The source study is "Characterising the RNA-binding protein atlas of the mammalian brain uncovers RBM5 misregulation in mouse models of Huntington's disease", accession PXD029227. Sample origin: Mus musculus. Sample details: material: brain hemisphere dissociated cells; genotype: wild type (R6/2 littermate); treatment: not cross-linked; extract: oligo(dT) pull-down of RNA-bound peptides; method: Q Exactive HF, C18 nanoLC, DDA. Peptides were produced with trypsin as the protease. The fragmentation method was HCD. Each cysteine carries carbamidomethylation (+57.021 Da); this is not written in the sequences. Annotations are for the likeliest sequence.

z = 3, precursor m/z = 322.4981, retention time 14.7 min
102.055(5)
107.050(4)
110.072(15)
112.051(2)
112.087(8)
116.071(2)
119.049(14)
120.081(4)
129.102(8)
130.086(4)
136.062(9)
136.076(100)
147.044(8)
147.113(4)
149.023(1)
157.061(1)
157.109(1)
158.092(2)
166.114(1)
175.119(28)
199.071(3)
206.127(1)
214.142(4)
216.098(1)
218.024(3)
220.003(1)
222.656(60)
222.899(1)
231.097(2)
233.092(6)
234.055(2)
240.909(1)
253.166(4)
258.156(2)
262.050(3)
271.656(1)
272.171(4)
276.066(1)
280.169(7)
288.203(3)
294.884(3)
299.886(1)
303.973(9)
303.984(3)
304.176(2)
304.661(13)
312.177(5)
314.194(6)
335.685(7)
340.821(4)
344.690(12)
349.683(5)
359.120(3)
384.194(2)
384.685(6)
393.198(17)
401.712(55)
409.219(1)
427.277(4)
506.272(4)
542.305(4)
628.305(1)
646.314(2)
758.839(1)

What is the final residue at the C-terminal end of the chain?
Arginine, symbol R.

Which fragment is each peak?
175.119 y1 | 166.114 y2++ | 222.656 y3++ | 280.169 y4++ | 344.690 y5++ | 401.712 y6++ | 157.109 y1-H2O | 158.092 y1-NH3 | 314.194 y2-NH3 | 427.277 y3-NH3 | 214.142 y3-NH3++ | 542.305 y4-NH3 | 271.656 y4-NH3++ | 335.685 y5-H2O++ | 393.198 y6-NH3++ | 359.120 internal NED | 102.055 imm(E) | 112.087 imm(R-NH3) | 136.076 imm(Y)

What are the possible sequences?
YNEDIRR
Match confidence: confident, 99%

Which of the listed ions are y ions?
y1, y2, y3, y4, y5 and y6.